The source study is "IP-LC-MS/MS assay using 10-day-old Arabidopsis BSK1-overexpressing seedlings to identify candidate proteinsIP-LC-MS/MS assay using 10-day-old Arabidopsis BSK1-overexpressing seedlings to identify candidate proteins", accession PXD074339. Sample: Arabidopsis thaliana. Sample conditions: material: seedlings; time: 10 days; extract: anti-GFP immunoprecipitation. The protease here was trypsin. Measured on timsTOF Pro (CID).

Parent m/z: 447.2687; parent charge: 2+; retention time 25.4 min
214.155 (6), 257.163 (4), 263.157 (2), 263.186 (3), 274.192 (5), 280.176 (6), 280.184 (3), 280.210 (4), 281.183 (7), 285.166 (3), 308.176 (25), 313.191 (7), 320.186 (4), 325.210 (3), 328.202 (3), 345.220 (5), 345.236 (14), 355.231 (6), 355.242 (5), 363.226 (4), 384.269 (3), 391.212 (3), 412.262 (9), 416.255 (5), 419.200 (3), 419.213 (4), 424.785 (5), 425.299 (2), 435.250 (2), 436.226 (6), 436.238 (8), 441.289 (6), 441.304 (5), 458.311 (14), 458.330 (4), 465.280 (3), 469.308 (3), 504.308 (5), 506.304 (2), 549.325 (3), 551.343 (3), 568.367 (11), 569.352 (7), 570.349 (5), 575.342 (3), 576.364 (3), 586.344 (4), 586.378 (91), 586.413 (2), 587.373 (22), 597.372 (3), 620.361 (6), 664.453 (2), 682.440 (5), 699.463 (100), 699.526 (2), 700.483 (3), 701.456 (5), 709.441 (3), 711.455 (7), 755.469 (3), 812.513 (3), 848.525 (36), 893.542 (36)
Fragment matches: 274.192 y2+ +VR, 345.236 y3+ +A, 458.311 y4+ +L, 586.378 y5+ +Q, 699.463 y6+ +I, 308.176 b2+ +[Carbamidomethyl]-HI, 436.238 b3+ +Q, 549.325 b4+ +L, 620.361 b5+ +A, 257.163 y2-NH3+, 328.202 y3-NH3+, 441.289 y4-NH3+, 569.352 y5-NH3+, 682.440 y6-NH3+, 419.200 b3-NH3+, 280.176 a2+, 893.542 p+, 313.191 int. QLA, 355.242 int. IQL, 412.262 int. QLAV
Call: [Carbamidomethyl]-HIQLAVR, 0.30; or [Carbamidomethyl]-HLQLAVR, 0.30; or H[Carbamidomethyl]IQLAVR, 0.25
Observed mass: 892.523 Da